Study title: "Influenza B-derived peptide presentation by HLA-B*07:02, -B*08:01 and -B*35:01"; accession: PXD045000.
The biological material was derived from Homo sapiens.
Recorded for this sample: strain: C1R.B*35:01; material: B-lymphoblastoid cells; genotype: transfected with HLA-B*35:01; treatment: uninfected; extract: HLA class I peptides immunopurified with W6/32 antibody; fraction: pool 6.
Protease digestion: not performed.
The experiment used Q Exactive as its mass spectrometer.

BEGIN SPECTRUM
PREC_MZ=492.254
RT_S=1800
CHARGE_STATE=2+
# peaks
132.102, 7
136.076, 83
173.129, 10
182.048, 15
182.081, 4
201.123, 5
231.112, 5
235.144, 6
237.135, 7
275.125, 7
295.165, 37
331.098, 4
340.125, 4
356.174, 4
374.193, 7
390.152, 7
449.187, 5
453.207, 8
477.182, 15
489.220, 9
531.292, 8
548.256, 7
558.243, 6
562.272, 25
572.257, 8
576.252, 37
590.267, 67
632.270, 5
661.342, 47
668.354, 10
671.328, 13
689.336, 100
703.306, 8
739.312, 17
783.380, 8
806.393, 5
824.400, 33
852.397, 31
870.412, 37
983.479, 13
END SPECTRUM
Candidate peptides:
#1 LSDHHVYL | 0.99
Modifications: none
Share of listed intensity explained: 81%
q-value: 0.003
Protein match: Fructose-bisphosphate aldolase C (ALDOC, P09972)
Location: 217-224
Organism: Homo sapiens
Order not fixed by the main ion series: none
Fragment ions:
132.10  y1
136.08  imm(Y)
173.13  a2
201.12  b2
237.14  int HV
275.13  int HH
295.17  y2
340.13  int SDH
374.19  int HHV
390.15  int DHH
453.21  b4
477.18  int SDHH
489.22  int DHHV
531.29  y4
562.27  a5
572.26  b5-H2O
590.27  b5
661.34  a6
668.35  y5
671.33  b6-H2O
689.34  b6
783.38  y6
824.40  a7
852.40  b7
870.41  y7